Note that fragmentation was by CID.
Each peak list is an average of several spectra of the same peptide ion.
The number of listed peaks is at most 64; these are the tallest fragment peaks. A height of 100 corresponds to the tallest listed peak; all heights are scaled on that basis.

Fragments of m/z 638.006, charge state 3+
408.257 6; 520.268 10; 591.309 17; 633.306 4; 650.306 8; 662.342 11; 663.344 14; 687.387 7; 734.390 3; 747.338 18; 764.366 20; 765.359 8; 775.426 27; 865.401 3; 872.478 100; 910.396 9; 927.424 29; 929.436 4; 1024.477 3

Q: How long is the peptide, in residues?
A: Residues: 16.

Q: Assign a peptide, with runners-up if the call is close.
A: {"FNQLFNYLPLAAMIEK": 0.99}

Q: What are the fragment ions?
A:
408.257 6 unknown; 520.268 10 y_4; 591.309 17 y_5; 633.306 4 unknown; 650.306 8 unknown; 662.342 11 y_6; 663.344 14 unknown; 687.387 7 unknown; 734.390 3 unknown; 747.338 18 b_6-NH3; 764.366 20 b_6; 765.359 8 b_6 13C; 775.426 27 y_7; 865.401 3 unknown; 872.478 100 y_8; 910.396 9 b_7-NH3; 927.424 29 b_7; 929.436 4 unknown; 1024.477 3 unknown

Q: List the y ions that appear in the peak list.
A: y4, y5, y6, y7 and y8.